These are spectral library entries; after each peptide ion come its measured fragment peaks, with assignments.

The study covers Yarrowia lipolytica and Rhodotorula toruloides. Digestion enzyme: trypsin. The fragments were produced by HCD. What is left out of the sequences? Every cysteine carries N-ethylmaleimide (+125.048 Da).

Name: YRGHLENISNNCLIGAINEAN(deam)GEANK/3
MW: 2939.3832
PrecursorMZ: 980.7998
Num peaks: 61
127.65 3
129.10 6 y1-H2O
144.21 4
147.11 6 y1
156.08 4
178.32 24
192.66 5
244.09 7 internal EN
259.42 5
261.16 6 y2
332.19 6 y3
377.63 5
435.71 15 b7(2+)
461.24 6 y4
492.26 11 b8(2+)
514.25 7 b4
518.26 23 y5
592.80 8 b10(2+)
594.78 6 y12(2+)
627.34 15 b5
633.28 39 y6
647.51 5
649.81 18 b11(2+)
684.32 13
704.32 25 y7
740.87 14
741.35 16
749.85 24
750.35 24
755.33 13 b12-NH3(2+)
756.37 10 b6
763.84 82 b12(2+)
806.39 16
811.87 15 b13-NH3(2+)
820.39 52 b13(2+)
833.36 16 y8
862.93 8
868.42 8 b14-NH3(2+)
870.42 11 b7
876.93 37 b14(2+)
882.96 6
884.41 7
896.92 7 b15-NH3(2+)
905.44 19 b15(2+)
927.45 6
932.44 8 b16-NH3(2+)
940.96 31 b16(2+)
947.40 51 y9
955.52 7
975.46 7
983.50 24 b8
997.99 9
1060.49 25 y10
1070.55 14
1131.52 15 y11
1188.55 100 y12
1301.63 36 y13
1414.70 7 y14
1415.72 8 y14 isotope
1639.75 8 b13
1640.80 7
Assignment confidence: confident, 99%